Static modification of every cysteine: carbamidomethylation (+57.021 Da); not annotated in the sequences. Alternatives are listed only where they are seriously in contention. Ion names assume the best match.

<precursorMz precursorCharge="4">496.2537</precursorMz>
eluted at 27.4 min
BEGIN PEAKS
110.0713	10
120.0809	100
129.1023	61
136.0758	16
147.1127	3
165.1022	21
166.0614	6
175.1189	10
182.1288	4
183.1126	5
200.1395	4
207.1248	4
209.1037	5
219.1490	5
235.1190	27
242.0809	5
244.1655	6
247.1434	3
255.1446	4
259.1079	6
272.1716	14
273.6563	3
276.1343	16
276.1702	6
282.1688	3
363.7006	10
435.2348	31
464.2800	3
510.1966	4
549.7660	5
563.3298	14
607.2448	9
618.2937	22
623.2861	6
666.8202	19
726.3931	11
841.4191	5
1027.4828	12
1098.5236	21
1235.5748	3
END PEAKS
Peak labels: 120.0809 -> imm. F, 435.2348 -> y3, 235.1190 -> internal-PH, 618.2937 -> y10 2+, 1098.5236 -> y9, 666.8202 -> y11 2+, 136.0758 -> imm. Y, 276.1343 -> b2, 272.1716 -> y2, 563.3298 -> y4, 1027.4828 -> y8, 726.3931 -> y5, 110.0713 -> imm. H, 175.1189 -> y1, 363.7006 -> y5 2+, 607.2448 -> internal-PHAGED, 259.1079 -> b2-NH3, 276.1702 -> internal-FK, 219.1490 -> internal-VF-CO, 841.4191 -> y6, 209.1037 -> internal-HA, 549.7660 -> y9 2+, 207.1248 -> internal-PH-CO, 255.1446 -> y2-NH3, 282.1688 -> y4 2+, 1235.5748 -> y10, 273.6563 -> y4-NH3 2+, 247.1434 -> internal-VF
Peptide call: FQVFKPHAGEDYKYPR
ID confidence: 99%
Modifications: none
Formula: C94H132N24O24
Mass error: +0.5 ppm
Intensity explained: 76%
Measured neutral mass: 1980.986 Da

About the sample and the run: Conditions of this sample: run type: standard. Ion dissociation was performed by HCD. Source: synthetic peptides.